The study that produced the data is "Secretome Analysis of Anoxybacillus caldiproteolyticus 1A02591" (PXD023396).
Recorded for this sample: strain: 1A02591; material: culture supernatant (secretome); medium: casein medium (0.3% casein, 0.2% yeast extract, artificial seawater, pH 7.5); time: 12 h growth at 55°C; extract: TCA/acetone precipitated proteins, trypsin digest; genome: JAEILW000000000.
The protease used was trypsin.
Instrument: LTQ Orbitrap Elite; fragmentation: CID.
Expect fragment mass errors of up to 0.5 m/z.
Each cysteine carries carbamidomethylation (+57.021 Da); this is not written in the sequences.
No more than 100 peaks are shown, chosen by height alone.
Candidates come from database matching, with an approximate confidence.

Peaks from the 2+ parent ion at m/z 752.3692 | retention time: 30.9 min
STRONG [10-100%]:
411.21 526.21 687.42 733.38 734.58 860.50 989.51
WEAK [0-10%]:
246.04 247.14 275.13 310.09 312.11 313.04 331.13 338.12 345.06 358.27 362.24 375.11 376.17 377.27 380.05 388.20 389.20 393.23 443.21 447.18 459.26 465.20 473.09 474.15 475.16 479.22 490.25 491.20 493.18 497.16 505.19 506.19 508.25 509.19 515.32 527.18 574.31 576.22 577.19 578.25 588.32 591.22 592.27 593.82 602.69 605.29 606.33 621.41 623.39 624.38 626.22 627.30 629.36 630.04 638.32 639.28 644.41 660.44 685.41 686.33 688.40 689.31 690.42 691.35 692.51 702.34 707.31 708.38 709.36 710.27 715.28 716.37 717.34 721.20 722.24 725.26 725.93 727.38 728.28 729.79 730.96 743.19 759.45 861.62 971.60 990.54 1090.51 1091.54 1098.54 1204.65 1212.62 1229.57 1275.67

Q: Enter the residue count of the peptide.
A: 14 residues.

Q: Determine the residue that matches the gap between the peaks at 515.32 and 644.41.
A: A difference of 129.09 is observed; it matches glutamate (E), residue mass 129.04.

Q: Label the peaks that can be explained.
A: y2 275.13, y3 388.20, y4 459.26, y5 574.31, y6 702.34, y7 759.45, y8 860.50, y9 989.51, y10 1090.51, y11 1204.65, y12 1275.67, b5 515.32, b6 644.41, b12 1229.57, y6-NH3 685.41, y9-H2O 971.60, y11-H2O^2 593.82, b6-H2O 626.22, b6-NH3 627.30, b7-H2O 727.38, b11-H2O 1098.54, b12-NH3 1212.62, y8 iso1 861.62, y9 iso1 990.54, y10 iso1 1091.54

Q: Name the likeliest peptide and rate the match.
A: EVANTETGQDAIQK
Conf.: 0.99
Lower-ranked matches: none

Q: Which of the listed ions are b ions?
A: b5, b6 and b12.

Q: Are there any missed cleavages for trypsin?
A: None were missed.